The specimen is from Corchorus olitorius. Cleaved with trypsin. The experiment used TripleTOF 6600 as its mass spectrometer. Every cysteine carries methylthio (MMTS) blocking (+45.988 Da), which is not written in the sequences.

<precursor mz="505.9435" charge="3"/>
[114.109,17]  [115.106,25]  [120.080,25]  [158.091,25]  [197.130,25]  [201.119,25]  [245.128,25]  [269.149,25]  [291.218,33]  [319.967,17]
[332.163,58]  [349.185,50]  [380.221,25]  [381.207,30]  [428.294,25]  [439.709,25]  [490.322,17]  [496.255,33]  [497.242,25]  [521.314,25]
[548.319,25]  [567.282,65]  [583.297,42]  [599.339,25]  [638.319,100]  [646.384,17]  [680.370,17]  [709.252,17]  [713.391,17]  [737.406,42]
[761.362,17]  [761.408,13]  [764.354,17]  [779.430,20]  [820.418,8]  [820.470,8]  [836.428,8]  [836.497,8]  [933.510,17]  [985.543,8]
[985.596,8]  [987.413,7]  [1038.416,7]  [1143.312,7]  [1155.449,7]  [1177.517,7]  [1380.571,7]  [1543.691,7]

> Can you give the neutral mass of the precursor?
Taking the proton mass 1.00728 off the m/z and then multiplying by 3 gives 1514.809 Da.

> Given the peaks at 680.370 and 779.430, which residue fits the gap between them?
The distance between the peaks is 99.060, which fits the residue mass of valine (V), 99.068.

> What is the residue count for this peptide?
Residues: 15.

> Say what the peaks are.
349.185 -> y3 | 496.255 -> y4 | 567.282 -> y5 | 638.319 -> y6 | 737.406 -> y7 | 933.510 -> y9 | 583.297 -> b6 | 680.370 -> b7 | 779.430 -> b8 | 158.091 -> y1-NH3 | 245.128 -> y2-NH3 | 332.163 -> y3-NH3 | 381.207 -> b4-H2O | 761.408 -> b8-H2O | 197.130 -> int(PV) | 120.080 -> Imm-F

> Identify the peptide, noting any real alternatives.
VGIEPSPVVAAFSSR (99%)